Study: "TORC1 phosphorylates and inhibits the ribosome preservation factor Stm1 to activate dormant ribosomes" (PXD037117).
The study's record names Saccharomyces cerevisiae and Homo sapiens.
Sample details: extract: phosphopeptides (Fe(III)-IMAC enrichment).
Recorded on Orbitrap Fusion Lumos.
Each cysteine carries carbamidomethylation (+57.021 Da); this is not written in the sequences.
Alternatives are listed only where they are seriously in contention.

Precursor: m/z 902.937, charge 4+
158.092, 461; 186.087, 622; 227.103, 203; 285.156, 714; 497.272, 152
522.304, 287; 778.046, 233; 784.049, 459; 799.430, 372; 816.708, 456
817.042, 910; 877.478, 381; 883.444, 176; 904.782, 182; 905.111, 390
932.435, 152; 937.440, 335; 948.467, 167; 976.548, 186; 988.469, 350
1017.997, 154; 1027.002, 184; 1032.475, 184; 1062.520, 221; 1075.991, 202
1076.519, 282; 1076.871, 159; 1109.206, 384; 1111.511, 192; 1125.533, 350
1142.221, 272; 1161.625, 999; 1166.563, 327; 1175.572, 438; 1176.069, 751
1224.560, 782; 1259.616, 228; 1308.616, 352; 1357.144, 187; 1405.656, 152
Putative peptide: none found
Precursor neutral mass: 3607.719 Da